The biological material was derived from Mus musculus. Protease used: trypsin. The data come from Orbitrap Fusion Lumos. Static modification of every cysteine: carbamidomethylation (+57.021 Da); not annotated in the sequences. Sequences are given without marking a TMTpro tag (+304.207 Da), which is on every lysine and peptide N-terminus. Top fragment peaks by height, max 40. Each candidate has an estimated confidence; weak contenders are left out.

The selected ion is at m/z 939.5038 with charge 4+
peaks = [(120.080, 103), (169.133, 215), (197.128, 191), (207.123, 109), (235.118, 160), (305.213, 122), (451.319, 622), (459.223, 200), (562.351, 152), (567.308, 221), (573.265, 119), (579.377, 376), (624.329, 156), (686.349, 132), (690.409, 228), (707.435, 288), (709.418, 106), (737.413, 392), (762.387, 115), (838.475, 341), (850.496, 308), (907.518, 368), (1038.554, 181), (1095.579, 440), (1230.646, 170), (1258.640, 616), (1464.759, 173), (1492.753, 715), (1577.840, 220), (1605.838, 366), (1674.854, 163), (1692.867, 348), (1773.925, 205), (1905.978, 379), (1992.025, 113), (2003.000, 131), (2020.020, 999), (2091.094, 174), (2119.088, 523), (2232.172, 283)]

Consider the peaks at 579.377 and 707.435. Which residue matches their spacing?
The spacing comes out at 128.058. That corresponds to glutamine (Q), residue mass 128.059.

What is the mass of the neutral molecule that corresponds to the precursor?
Neutral mass: 3753.986 Da; formula: (m/z − 1.00728) × 4.

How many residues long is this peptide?
28 residues in total.

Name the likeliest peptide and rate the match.
FDGILGMGYPHISVNNVLPVFDNLMQQK
Chance of being right: 99%

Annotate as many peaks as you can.
immonium F 120.080; internal PV-CO 169.133; internal PV 197.128; internal PH-CO 207.123; internal PH 235.118; cleaved tag 305.213; y1 451.319; internal PVFD 459.223; y2-NH3 562.351; b2 567.308; internal PVFDN 573.265; y2 579.377; b3 624.329; internal PVFDNL 686.349; y3-NH3 690.409; y3 707.435; a4 709.418; b4 737.413; y4 838.475; b5 850.496; b6 907.518; b7 1038.554; b8 1095.579; a9 1230.646; b9 1258.640; a11 1464.759; b11 1492.753; a12 1577.840; b12 1605.838; b13-H2O 1674.854; b13 1692.867; b14-H2O 1773.925; b15 1905.978; a16 1992.025; b16-NH3 2003.000; b16 2020.020; a17 2091.094; b17 2119.088; b18 2232.172